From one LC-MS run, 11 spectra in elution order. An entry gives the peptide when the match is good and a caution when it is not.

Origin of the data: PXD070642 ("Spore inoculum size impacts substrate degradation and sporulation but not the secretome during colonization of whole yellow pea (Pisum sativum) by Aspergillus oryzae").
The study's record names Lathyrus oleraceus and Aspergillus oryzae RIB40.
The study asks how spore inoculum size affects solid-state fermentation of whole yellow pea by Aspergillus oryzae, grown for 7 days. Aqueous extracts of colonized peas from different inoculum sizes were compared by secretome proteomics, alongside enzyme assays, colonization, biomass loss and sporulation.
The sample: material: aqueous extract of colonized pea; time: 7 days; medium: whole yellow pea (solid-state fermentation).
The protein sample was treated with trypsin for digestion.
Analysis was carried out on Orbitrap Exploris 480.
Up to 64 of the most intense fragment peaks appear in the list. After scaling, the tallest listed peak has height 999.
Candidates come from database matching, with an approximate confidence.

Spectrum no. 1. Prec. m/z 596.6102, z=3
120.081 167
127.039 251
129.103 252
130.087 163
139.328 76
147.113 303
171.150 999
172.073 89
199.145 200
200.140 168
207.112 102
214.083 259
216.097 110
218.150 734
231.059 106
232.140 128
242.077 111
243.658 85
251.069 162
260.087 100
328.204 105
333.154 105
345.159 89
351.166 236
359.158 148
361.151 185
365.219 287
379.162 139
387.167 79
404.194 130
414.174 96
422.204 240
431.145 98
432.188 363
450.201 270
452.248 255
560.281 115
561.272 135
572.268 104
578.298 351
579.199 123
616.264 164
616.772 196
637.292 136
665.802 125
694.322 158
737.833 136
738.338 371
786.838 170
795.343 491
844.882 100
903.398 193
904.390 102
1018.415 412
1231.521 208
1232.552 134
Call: VVDSGVNVDHEEFEGR
Probability correct: 99%
Close rivals: -
Modifications: none
Calculated mass: 1786.8122 Da
Mass error: -1.9 ppm
Cleavages seen: 10 of 15
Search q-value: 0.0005
Protein: Alkaline protease 1 (alp1, P12547)
Species: Aspergillus oryzae
Fragment ions: 120.08: imm(F), 171.15: a2, 199.15: b2, 232.14: y2, 242.08: internal-DSG-H2O, 260.09: internal-DSG, 359.16: internal-VDSG, 616.26: y10 2+, 637.29: y5, 665.80: y11 2+, 694.32: y12 2+, 737.83: y13 2+, 786.84: y14-NH3 2+, 795.34: y14 2+, 844.88: y15 2+, 903.40: y7, 1018.42: y8, 1231.52: y10

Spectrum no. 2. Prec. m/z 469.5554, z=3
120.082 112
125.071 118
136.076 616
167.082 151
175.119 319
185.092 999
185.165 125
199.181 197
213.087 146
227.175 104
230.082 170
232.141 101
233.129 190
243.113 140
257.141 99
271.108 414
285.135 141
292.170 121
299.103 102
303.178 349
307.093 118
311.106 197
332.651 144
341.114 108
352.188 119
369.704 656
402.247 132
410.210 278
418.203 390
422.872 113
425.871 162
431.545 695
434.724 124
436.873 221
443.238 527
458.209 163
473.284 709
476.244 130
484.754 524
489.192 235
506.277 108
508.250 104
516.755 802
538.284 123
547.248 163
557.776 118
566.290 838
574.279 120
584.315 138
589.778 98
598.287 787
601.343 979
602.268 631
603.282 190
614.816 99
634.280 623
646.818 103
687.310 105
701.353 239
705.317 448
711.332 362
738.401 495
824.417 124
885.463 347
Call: HM(+15.99)FGLVASEDAGR isolated at M+1
Probability correct: 98%
Close rivals: -
Modifications: oxidation on M2
Calculated mass: 1404.6456 Da
Cleavages seen: 8 of 12
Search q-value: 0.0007
Protein: DNA, SC023 (AO090023000918, Q2UGA3)
Species: Aspergillus oryzae
Fragment ions: 120.08: imm(F), 175.12: y1, 232.14: y2, 303.18: y3, 418.20: y4, 489.19: b4, 547.25: y5, 634.28: y6, 687.31: y7-H2O, 705.32: y7

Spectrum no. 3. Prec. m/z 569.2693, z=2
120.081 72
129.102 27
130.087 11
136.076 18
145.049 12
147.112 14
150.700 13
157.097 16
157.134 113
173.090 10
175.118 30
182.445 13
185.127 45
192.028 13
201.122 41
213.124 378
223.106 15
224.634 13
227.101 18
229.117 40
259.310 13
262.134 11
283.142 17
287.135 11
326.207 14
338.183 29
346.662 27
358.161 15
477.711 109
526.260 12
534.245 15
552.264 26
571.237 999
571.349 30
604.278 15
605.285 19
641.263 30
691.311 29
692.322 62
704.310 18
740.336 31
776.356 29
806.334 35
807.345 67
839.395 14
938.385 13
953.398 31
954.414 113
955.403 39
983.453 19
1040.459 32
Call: ALFDSHEYR
Probability correct: 85%
Close rivals: none of these (15%)
Modifications: none
Calculated mass: 1136.5251 Da
Mass error: -0.9 ppm
Cleavages seen: 6 of 8
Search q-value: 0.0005
Protein: DNA, SC102 (AO090102000564, Q2UA33)
Species: Aspergillus oryzae
Fragment ions: 120.08: imm(F), 136.08: imm(Y), 157.13: a2, 175.12: y1, 185.13: b2, 338.18: y2, 534.25: b5, 604.28: y4, 691.31: y5, 806.33: y6, 953.40: y7

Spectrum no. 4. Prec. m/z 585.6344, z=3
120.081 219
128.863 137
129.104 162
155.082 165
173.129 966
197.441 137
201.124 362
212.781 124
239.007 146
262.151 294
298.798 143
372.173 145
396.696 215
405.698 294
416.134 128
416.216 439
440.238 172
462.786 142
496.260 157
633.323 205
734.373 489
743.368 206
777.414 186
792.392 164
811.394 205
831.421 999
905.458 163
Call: TVFHSHTLPTELESR isolated at M+1
Probability correct: 90%
Close rivals: -
Modifications: none
Calculated mass: 1752.8795 Da
Cleavages seen: 6 of 14
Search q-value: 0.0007
Protein: DNA, SC011 (AO090011000381, Q2U0M3)
Species: Aspergillus oryzae
Fragment ions: 120.08: imm(F), 173.13: a2, 201.12: b2, 262.15: y2, 396.70: b7-H2O 2+, 405.70: b7 2+, 416.22: y7 2+, 633.32: y5, 734.37: y6, 792.39: b7-H2O, 831.42: y7, 905.46: b8-H2O

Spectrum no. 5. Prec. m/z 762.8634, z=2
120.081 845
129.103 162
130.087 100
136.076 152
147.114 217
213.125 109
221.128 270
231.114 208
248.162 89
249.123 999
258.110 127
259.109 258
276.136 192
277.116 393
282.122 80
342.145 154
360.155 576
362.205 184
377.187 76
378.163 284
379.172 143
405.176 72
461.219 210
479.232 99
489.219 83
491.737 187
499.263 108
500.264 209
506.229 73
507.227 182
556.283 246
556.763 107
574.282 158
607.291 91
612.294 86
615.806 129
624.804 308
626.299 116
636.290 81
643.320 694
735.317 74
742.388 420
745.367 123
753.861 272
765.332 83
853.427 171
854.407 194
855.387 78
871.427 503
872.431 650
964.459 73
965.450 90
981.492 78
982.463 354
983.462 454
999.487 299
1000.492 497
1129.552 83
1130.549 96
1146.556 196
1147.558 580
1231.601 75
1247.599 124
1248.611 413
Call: EFTFQEVSGHNTK isolated at M+1
Probability correct: 99%
Close rivals: -
Modifications: none
Calculated mass: 1522.7052 Da
Cleavages seen: 11 of 12
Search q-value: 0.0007
Protein: DNA, SC003 (AO090003000270, Q2ULU0)
Species: Aspergillus oryzae
Fragment ions: 120.08: imm(F), 129.10: y1-H2O, 130.09: y1-NH3, 147.11: y1, 248.16: y2, 249.12: a2, 258.11: internal-QE, 259.11: b2-H2O, 276.14: internal-FQ, 277.12: b2, 282.12: internal-SGH, 360.16: b3-H2O, 362.21: y3, 378.16: b3, 405.18: internal-FQE, 491.74: y9-NH3 2+, 499.26: y4, 500.26: y4 iso1, 506.23: internal-TFQE, 507.23: b4-H2O, 556.28: y5, 626.30: y6-NH3, 643.32: y6, 742.39: y7, 753.86: parent-NH3 2+, 853.43: y8-H2O, 854.41: y8-NH3, 871.43: y8, 872.43: y8 iso1, 981.49: y9-H2O, 982.46: y9-NH3, 983.46: y9-NH3 iso1, 999.49: y9, 1000.49: y9 iso1, 1146.56: y10, 1147.56: y10 iso1, 1247.60: y11, 1248.61: y11 iso1

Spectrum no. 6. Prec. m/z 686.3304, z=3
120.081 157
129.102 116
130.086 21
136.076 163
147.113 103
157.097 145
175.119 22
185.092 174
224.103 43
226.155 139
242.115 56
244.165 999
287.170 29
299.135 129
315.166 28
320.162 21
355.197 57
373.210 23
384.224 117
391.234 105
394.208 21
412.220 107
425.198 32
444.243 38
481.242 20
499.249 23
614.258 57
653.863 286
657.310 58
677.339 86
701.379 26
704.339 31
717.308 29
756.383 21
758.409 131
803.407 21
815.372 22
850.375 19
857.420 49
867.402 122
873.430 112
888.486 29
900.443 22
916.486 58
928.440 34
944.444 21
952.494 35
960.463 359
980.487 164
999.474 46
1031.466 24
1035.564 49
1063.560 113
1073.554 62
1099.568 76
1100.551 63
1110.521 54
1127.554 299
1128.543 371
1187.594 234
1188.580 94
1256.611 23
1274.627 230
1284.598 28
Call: GVYYVDDTATITVSGGGSHR isolated at M+2
Probability correct: 80%
Close rivals: none of these (20%)
Fragment ions: 129.10: a2, 136.08: imm(Y), 157.10: b2, 175.12: y1, 320.16: b3, 657.31: y7, 756.38: y8, 857.42: y9, 952.49: y10-H2O, 999.47: y19 2+

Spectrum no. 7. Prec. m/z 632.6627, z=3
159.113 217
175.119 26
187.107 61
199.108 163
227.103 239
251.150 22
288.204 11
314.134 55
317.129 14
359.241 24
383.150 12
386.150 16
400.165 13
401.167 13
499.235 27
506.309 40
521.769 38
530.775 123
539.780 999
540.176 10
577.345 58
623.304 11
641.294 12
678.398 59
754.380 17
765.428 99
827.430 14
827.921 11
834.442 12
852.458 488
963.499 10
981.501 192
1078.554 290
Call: IQLRPDFDGVIDHNQK isolated at M+1
Probability correct: 70%
Close rivals: none of these (30%)
Fragment ions: 521.77: b9 2+, 641.29: y5, 754.38: y6, 827.43: y14 2+, 852.46: b7-H2O

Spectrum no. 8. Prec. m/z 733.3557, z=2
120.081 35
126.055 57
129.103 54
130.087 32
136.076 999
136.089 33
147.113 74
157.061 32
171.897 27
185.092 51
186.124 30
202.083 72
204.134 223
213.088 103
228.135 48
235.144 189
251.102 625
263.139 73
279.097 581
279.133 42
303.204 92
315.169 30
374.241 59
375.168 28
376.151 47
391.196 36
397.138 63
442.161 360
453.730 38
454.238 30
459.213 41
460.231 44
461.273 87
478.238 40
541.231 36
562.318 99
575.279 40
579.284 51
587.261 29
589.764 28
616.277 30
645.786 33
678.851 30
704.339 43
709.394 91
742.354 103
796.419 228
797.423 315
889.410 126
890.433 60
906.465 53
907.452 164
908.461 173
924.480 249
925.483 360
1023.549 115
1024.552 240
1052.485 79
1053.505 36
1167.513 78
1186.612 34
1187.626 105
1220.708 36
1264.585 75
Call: DYYVQSFTSAVGK isolated at M+1
Probability correct: 99%
Close rivals: -
Modifications: none
Calculated mass: 1463.6933 Da
Cleavages seen: 11 of 12
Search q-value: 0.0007
Protein: glycerophosphodiester phosphodiesterase (AO090001000113, Q2UP49)
Species: Aspergillus oryzae
Fragment ions: 120.08: imm(F), 129.10: y1-H2O, 130.09: y1-NH3, 136.08: imm(Y), 147.11: y1, 186.12: y2-H2O, 204.13: y2, 228.14: internal-VQ, 235.14: internal-YV-CO, 251.10: a2, 263.14: internal-YV, 279.10: b2, 303.20: y3, 315.17: internal-VQS, 374.24: y4, 391.20: internal-YVQ, 442.16: b3, 461.27: y5, 541.23: b4, 562.32: y6, 709.39: y7, 796.42: y8, 797.42: y8 iso1, 906.47: y9-H2O, 907.45: y9-NH3, 908.46: y9-NH3 iso1, 924.48: y9, 925.48: y9 iso1, 1023.55: y10, 1024.55: y10 iso1, 1186.61: y11

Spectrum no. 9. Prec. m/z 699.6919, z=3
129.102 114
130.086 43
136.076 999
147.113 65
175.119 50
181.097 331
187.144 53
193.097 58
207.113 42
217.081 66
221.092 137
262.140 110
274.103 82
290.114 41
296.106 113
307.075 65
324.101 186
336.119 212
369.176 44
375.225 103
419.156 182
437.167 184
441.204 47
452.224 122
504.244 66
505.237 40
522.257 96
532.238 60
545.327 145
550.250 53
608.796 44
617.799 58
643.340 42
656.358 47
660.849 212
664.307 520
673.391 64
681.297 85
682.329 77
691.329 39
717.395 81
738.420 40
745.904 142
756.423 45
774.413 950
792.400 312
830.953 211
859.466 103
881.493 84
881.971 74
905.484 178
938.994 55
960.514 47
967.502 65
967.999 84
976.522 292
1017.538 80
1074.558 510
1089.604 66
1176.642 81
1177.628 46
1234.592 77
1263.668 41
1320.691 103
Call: YGDTIGGIGSSIAIKPDSW(+3.99)R
Probability correct: 85%
Close rivals: none of these (15%)
Modifications: oxidation to kynurenine on W19
Calculated mass: 2096.0538 Da
Mass error: +0.0 ppm
Cleavages seen: 15 of 19
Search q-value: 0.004
Protein: DNA, SC005 (AO090005001347, Q2UQ90)
Species: Aspergillus oryzae
Fragment ions: 136.08: imm(Y), 175.12: y1, 193.10: a2, 217.08: internal-DT, 221.09: b2, 274.10: internal-GDT, 336.12: b3, 419.16: b4-H2O, 437.17: b4, 452.22: y3, 522.26: a5, 532.24: b5-H2O, 550.25: b5, 660.85: y12 2+, 745.90: y14 2+, 774.41: y15 2+, 792.40: y6, 830.95: y16 2+, 905.48: y7, 938.99: y18 2+, 967.50: y19 2+, 968.00: y19 2+ iso1, 976.52: y8, 1089.60: y9, 1176.64: y10, 1263.67: y11, 1320.69: y12

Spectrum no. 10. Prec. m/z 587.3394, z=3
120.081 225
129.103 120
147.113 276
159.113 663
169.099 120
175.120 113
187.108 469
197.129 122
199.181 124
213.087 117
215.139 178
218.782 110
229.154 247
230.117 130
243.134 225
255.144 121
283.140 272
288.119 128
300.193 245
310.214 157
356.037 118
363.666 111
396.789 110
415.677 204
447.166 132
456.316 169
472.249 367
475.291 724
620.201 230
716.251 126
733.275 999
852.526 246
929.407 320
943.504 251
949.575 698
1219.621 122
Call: SVIIDPANPPEVAPVLK isolated at M+1
Probability correct: 90%
Close rivals: -
Modifications: none
Calculated mass: 1757.9927 Da
Cleavages seen: 6 of 16
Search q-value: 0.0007
Protein: hydroxyacylglutathione hydrolase (AO090120000408, Q2U626)
Species: Aspergillus oryzae
Fragment ions: 129.10: y1-H2O, 147.11: y1, 159.11: a2, 169.10: b2-H2O, 187.11: b2, 283.14: internal-PAN, 300.19: b3, 310.21: internal-PVL, 456.32: y4, 475.29: y9 2+, 852.53: y8, 949.58: y9

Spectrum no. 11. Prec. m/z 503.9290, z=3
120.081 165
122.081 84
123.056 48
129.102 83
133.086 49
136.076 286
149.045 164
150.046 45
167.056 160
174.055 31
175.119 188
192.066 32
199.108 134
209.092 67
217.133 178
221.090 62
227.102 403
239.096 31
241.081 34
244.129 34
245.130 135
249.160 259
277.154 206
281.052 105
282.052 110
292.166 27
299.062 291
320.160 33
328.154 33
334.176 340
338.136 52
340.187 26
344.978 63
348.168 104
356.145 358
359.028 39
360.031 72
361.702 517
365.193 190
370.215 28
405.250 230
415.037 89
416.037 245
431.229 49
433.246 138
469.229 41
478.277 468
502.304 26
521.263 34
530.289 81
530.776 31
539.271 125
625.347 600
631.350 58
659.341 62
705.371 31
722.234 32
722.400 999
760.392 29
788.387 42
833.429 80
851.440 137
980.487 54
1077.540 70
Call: LYGVPEEPFIW(+3.99)R
Probability correct: 90%
Close rivals: -
Modifications: oxidation to kynurenine on W11
Calculated mass: 1508.7664 Da
Mass error: -0.8 ppm
Cleavages seen: 10 of 11
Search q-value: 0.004
Protein: Beta-cyclopiazonate dehydrogenase (cpaO, Q2UG11)
Species: Aspergillus oryzae
Fragment ions: 120.08: imm(F), 136.08: imm(Y), 175.12: y1, 199.11: internal-PE-CO, 209.09: internal-PE-H2O, 217.13: internal-PF-CO, 227.10: internal-PE, 245.13: internal-PF, 249.16: a2, 277.15: b2, 320.16: internal-YGV, 334.18: b3, 338.14: internal-PEE-H2O, 348.17: y2-NH3, 356.15: internal-PEE, 361.70: y5 2+, 365.19: y2, 405.25: a4, 433.25: b4, 478.28: y3, 539.27: y8 2+, 625.35: y4, 659.34: b6, 705.37: y5-NH3, 722.40: y5, 760.39: a7, 788.39: b7, 833.43: y6-H2O, 851.44: y6, 980.49: y7, 1077.54: y8